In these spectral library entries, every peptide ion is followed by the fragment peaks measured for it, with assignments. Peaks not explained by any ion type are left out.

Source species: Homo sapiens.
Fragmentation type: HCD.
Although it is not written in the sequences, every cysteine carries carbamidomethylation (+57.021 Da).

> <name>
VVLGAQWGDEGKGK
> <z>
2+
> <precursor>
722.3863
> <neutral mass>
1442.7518
mz, Intensity, assignment
129.103, 1000, y1-H2O
159.092, 780, imm(W)
171.150, 681, a2
186.124, 188, y2-H2O
199.145, 580, b2
204.135, 264, y2
242.151, 112, int. LGA
315.170, 160, int. EGK
389.252, 237, y4
494.235, 153, y9-NH3 2+
500.285, 126, y5-H2O
518.294, 415, y5
566.777, 162, y11 2+
614.799, 247, y12-NH3 2+
623.318, 335, y12 2+
690.344, 492, y7
858.413, 113, y8-H2O
876.424, 745, y8
987.459, 265, y9-NH3
1004.479, 132, y9
1075.525, 378, y10
1132.546, 932, y11
1245.629, 439, y12
Assignment confidence: confident

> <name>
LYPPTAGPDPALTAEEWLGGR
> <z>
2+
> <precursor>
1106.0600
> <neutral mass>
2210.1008
mz, Intensity, assignment
102.055, 77, imm(E)
136.076, 357, imm(Y)
158.092, 80, y1-NH3
159.092, 139, imm(W)
175.119, 190, y1
226.119, 107, int. AGP
228.135, 46, int. LGG
249.160, 144, a2
252.135, 127, int. PTA-H2O
270.108, 114, int. GPD
270.145, 77, int. PTA
277.155, 170, b2
278.151, 105, int. PPT-H2O
289.161, 96, y3
296.161, 174, int. PPT
327.167, 74, int. PTAG
341.148, 50, int. AGPD
367.198, 183, int. PPTA
539.246, 118, int. PTAGPD
588.325, 129, y5
717.365, 131, y6
967.983, 663, y19 2+
1018.501, 149, y9
1131.576, 91, y10
1282.644, 68, y12-NH3
1299.669, 1000, y12
1511.734, 111, y14
1512.743, 128, y14 iso1
1568.776, 142, y15
Assignment confidence: confident